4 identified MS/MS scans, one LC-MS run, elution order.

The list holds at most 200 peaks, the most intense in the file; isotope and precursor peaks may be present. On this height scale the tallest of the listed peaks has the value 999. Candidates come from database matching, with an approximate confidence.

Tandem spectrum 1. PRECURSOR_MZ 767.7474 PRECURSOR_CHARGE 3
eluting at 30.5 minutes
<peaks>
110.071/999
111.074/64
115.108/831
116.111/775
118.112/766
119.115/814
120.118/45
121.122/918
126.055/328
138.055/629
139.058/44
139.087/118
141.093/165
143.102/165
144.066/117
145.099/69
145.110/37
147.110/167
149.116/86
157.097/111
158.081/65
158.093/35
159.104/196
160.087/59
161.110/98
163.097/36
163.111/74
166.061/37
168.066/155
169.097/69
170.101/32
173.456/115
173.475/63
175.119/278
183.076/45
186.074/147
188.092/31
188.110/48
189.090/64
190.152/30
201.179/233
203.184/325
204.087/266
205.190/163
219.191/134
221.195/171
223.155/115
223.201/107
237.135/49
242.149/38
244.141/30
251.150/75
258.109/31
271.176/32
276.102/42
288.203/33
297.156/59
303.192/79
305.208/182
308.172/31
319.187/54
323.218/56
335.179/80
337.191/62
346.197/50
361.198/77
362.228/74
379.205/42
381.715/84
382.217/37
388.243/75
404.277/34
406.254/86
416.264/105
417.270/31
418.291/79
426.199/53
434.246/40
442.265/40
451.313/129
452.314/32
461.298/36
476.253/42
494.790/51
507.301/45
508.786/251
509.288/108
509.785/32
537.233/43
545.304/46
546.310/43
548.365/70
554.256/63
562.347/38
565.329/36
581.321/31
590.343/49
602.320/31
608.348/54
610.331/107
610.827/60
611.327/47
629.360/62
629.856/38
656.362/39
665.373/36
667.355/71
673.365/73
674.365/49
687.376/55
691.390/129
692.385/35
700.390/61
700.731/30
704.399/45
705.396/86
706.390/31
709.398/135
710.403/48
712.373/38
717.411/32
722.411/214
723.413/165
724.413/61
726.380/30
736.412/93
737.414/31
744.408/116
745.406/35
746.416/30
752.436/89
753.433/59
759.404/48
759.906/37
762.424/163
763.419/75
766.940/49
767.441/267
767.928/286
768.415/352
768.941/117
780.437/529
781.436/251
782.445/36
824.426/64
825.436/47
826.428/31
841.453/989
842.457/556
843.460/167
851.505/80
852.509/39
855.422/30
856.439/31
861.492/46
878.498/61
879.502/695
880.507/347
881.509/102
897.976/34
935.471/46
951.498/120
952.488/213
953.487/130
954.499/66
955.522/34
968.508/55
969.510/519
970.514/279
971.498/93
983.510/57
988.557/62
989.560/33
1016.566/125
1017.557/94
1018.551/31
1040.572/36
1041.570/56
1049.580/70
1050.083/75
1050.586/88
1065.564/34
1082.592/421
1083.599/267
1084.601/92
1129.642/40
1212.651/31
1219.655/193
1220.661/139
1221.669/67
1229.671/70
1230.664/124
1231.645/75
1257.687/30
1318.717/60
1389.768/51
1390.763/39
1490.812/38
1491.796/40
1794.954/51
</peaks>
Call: [+304.2054]-TTTTAVHIQPAQEQIR with O-linked sugar of composition HexNAc1 (+203.079 Da) (unlocalised) (high)
Peaks accounted for: 110.07 is imm. H; 111.07 is imm. H iso1; 115.11 is tag reporter; 116.11 is tag reporter; 118.11 is tag reporter; 119.12 is tag reporter; 120.12 is tag reporter; 121.12 is tag reporter; 138.06 is oxonium HexNAc fragment; 139.06 is oxonium HexNAc fragment iso1; 144.07 is oxonium HexNAc fragment; 168.07 is oxonium HexNAc-2H2O; 169.10 is internal PA; 175.12 is y(1); 186.07 is oxonium HexNAc-H2O; 204.09 is oxonium HexNAc; 223.16 is internal HI-CO; 237.14 is internal VH; 242.15 is internal IQ; 251.15 is internal HI; 258.11 is internal QE; 297.16 is internal QPA; 308.17 is internal AVH; 337.19 is y(5)++; 379.21 is internal HIQ; 406.25 is b(1); 416.26 is y(3); 417.27 is y(3) iso1; 426.20 is internal PAQE; 507.30 is b(2); 508.79 is b(7)++; 509.29 is b(7)++ iso1; 509.79 is b(7)++ iso2; 545.30 is y(4); 554.26 is internal PAQEQ; 590.34 is b(3)-H2O; 608.35 is b(3); 610.33 is y(10)++; 610.83 is y(10)++ iso1; 611.33 is y(10)++ iso2; 629.36 is b(9)++; 629.86 is b(9)++ iso1; 673.37 is y(5); 674.37 is y(5) iso1; 691.39 is b(4)-H2O; 709.40 is b(4); 710.40 is b(4) iso1; 744.41 is y(6); 745.41 is y(6) iso1; 746.42 is y(6) iso2; 762.42 is b(5)-H2O; 780.44 is b(5); 781.44 is b(5) iso1; 782.45 is b(5) iso2; 824.43 is y(7)-NH3; 825.44 is y(7)-NH3 iso1; 841.45 is y(7); 842.46 is y(7) iso1; 843.46 is y(7) iso2; 861.49 is b(6)-H2O; 879.50 is b(6); 880.51 is b(6) iso1; 881.51 is b(6) iso2; 951.50 is y(8)-H2O; 952.49 is y(8)-NH3; 953.49 is y(8)-NH3 iso1; 954.50 is y(8)-NH3 iso2; 969.51 is y(8); 970.51 is y(8) iso1; 1016.57 is b(7); 1049.58 is Y0++; 1050.08 is Y0++ iso1; 1050.59 is Y0++ iso2; 1082.59 is y(9); 1083.60 is y(9) iso1; 1084.60 is y(9) iso2; 1219.66 is y(10); 1220.66 is y(10) iso1; 1221.67 is y(10) iso2; 1318.72 is y(11); 1389.77 is y(12); 1390.76 is y(12) iso1

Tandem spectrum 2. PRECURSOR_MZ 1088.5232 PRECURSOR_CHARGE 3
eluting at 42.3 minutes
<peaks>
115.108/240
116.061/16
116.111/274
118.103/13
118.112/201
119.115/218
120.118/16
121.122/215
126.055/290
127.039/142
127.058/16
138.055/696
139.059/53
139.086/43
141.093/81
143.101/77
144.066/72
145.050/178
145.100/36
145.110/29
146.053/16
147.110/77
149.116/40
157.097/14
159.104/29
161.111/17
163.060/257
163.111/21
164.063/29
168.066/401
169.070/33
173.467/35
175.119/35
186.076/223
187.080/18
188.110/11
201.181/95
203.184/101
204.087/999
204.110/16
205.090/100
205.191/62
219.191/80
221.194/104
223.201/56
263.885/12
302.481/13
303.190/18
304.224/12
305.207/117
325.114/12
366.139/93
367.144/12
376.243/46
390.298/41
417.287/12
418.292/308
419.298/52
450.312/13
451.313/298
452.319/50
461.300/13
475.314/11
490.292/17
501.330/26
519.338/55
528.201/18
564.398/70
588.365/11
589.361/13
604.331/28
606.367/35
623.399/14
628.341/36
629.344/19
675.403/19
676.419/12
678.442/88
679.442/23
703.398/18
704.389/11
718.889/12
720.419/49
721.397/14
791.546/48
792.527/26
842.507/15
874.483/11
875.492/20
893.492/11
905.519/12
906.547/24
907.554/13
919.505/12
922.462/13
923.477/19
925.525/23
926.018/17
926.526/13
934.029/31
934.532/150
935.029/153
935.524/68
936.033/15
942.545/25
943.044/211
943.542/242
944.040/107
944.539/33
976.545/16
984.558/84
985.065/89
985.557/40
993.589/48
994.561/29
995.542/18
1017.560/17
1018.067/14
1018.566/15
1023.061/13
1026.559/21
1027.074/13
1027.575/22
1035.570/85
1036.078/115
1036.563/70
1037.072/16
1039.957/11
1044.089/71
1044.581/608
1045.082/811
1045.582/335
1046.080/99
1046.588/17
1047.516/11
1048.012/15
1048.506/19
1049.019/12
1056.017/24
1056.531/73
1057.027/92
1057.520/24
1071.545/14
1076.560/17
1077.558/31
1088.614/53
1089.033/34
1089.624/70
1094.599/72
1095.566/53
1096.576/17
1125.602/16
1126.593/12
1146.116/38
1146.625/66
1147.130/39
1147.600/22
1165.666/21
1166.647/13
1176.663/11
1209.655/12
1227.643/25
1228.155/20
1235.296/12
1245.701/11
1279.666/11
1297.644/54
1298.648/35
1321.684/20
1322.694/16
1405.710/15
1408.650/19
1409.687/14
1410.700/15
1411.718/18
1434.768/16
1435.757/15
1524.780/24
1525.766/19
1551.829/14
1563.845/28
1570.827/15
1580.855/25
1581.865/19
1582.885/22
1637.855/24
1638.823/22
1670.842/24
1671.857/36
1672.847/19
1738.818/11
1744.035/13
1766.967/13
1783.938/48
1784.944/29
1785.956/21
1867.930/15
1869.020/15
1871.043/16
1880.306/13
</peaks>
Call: [+304.2054]-ITSN[+1378.4757]ATSDLNIK[+304.2054] (high)
Elemental formula: C119[13C]14H227N23[15N]2O67
Peaks accounted for: 115.11 is tag reporter; 116.11 is tag reporter; 118.10 is tag reporter; 118.11 is tag reporter; 119.12 is tag reporter; 120.12 is tag reporter; 121.12 is tag reporter; 138.06 is oxonium HexNAc fragment; 139.06 is oxonium HexNAc fragment iso1; 144.07 is oxonium HexNAc fragment; 168.07 is oxonium HexNAc-2H2O; 169.07 is oxonium HexNAc-2H2O iso1; 186.08 is oxonium HexNAc-H2O; 187.08 is oxonium HexNAc-H2O iso1; 204.09 is oxonium HexNAc; 205.09 is oxonium HexNAc iso1; 366.14 is oxonium HexHexNAc; 367.14 is oxonium HexHexNAc iso1; 390.30 is a(1); 418.29 is b(1); 419.30 is b(1) iso1; 451.31 is y(1); 452.32 is y(1) iso1; 501.33 is b(2)-H2O; 519.34 is b(2); 528.20 is oxonium Hex2HexNAc; 564.40 is y(2); 606.37 is b(3); 678.44 is y(3); 679.44 is y(3) iso1; 703.40 is b(4)-NH3; 720.42 is b(4); 906.55 is y(5); 907.55 is y(5) iso1; 943.04 is Y0++; 943.54 is Y0++ iso1; 944.04 is Y0++ iso2; 944.54 is Y0++ iso3; 976.55 is y(6)-NH3; 993.59 is y(6); 1044.58 is Y1++; 1045.08 is Y1++ iso1; 1045.58 is Y1++ iso2; 1046.08 is Y1++ iso3; 1076.56 is b(8)-H2O; 1146.12 is Y2++; 1146.63 is Y2++ iso1; 1147.13 is Y2++ iso2; 1165.67 is y(8); 1321.68 is b(10); 1322.69 is b(10) iso1; 1434.77 is b(11)

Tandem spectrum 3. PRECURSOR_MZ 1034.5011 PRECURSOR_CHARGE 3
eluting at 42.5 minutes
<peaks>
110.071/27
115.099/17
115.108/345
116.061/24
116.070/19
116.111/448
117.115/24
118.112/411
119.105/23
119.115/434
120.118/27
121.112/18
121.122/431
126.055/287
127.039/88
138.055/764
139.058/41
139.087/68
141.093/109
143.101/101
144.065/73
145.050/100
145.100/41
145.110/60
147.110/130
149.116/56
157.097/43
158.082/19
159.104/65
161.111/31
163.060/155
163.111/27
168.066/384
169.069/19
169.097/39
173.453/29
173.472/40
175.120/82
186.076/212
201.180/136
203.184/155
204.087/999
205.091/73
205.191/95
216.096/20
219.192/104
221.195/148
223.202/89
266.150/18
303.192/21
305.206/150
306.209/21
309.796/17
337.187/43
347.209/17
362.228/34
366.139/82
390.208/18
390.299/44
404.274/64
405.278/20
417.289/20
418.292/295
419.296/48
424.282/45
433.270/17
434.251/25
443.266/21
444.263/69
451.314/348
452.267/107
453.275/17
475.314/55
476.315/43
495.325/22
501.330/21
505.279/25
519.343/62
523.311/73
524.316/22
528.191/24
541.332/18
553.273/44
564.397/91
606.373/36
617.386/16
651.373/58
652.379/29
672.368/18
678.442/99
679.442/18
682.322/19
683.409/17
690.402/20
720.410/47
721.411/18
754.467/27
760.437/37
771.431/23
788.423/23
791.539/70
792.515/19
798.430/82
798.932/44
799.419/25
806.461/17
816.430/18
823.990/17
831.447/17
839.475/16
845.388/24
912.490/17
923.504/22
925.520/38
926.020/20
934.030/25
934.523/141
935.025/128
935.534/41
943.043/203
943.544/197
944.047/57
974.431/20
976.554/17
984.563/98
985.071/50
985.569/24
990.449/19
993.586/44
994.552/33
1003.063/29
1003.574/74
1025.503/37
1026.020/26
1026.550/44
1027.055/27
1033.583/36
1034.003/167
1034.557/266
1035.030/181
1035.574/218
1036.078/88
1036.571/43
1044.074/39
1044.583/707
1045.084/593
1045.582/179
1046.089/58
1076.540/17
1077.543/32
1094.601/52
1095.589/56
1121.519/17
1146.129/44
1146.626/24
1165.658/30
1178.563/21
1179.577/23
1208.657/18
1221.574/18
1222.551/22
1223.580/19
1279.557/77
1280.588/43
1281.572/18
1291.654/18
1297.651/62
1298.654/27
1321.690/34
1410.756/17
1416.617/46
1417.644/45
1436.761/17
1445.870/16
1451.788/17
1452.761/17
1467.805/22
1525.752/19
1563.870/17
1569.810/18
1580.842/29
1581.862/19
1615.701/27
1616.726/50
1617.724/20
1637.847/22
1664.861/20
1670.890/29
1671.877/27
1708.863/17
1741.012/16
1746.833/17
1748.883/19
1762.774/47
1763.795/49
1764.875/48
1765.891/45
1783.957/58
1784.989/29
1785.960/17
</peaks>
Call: [+304.2054]-ITSN[+1216.4229]ATSDLNIK[+304.2054] (high)
Elemental formula: C113[13C]14H217N23[15N]2O62
Peaks accounted for: 115.11 is tag reporter; 116.11 is tag reporter; 117.12 is tag reporter; 118.11 is tag reporter; 119.11 is tag reporter; 119.12 is tag reporter; 120.12 is tag reporter; 121.11 is tag reporter; 121.12 is tag reporter; 138.06 is oxonium HexNAc fragment; 139.06 is oxonium HexNAc fragment iso1; 144.07 is oxonium HexNAc fragment; 168.07 is oxonium HexNAc-2H2O; 169.07 is oxonium HexNAc-2H2O iso1; 186.08 is oxonium HexNAc-H2O; 204.09 is oxonium HexNAc; 205.09 is oxonium HexNAc iso1; 366.14 is oxonium HexHexNAc; 390.30 is a(1); 418.29 is b(1); 419.30 is b(1) iso1; 451.31 is y(1); 519.34 is b(2); 528.19 is oxonium Hex2HexNAc; 564.40 is y(2); 606.37 is b(3); 678.44 is y(3); 679.44 is y(3) iso1; 720.41 is b(4); 721.41 is b(4) iso1; 791.54 is y(4); 943.04 is Y0++; 943.54 is Y0++ iso1; 944.05 is Y0++ iso2; 993.59 is y(6); 1044.58 is Y1++; 1045.08 is Y1++ iso1; 1045.58 is Y1++ iso2; 1046.09 is Y1++ iso3; 1077.54 is b(8)-NH3; 1146.13 is Y2++; 1146.63 is Y2++ iso1; 1165.66 is y(8); 1321.69 is b(10); 1467.81 is y(11)

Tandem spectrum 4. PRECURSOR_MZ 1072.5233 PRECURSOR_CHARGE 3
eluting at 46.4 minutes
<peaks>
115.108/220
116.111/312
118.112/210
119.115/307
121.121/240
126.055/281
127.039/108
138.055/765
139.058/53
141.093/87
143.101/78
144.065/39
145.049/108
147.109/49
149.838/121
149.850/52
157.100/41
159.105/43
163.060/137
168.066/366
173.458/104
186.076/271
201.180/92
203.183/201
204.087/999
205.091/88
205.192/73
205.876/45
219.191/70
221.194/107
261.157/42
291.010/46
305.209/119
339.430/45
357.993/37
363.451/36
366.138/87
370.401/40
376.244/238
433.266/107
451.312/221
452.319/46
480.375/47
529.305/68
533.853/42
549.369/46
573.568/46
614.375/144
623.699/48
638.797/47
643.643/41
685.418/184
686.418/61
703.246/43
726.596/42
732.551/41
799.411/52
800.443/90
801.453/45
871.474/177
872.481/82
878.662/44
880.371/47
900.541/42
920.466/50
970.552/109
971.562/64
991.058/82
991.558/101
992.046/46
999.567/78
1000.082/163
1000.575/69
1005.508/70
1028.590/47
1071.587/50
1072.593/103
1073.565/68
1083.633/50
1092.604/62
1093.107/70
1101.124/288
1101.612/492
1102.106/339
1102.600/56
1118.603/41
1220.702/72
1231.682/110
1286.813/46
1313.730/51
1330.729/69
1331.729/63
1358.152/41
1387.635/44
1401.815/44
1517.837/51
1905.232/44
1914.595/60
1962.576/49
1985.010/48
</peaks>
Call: [+304.2054]-AGPN[+1216.4229]GTLLVADAYK[+304.2054] at M+1 (high)
Elemental formula: C122[13C]14H224N24[15N]2O61
Peaks accounted for: 115.11 is tag reporter; 116.11 is tag reporter; 118.11 is tag reporter; 119.12 is tag reporter; 121.12 is tag reporter; 138.06 is oxonium HexNAc fragment; 139.06 is oxonium HexNAc fragment iso1; 144.07 is oxonium HexNAc fragment; 168.07 is oxonium HexNAc-2H2O; 186.08 is oxonium HexNAc-H2O; 204.09 is oxonium HexNAc; 205.09 is oxonium HexNAc iso1; 305.21 is intact tag; 366.14 is oxonium HexHexNAc; 376.24 is b(1); 433.27 is b(2); 451.31 is y(1); 452.32 is y(1) iso1; 614.38 is y(2); 685.42 is y(3); 686.42 is y(3) iso1; 800.44 is y(4); 801.45 is y(4) iso1; 871.47 is y(5); 872.48 is y(5) iso1; 970.55 is y(6); 971.56 is y(6) iso1; 999.57 is Y0++; 1028.59 is b(8); 1083.63 is y(7); 1101.12 is Y1++; 1313.73 is b(11)

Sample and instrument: The sample was obtained from Sus scrofa domesticus. Sample details: run type: fraction series; strain: Duroc x Landrace x Large White crossbred; material: longissimus dorsi skeletal muscle; multiplexed diets: control (1.31% lysine), lysine deficiency (0.83% lysine), lysine rescue, pooled reference; fraction: 14. The digestion used trypsin. Mass spectrometer Orbitrap Fusion, fragmentation HCD.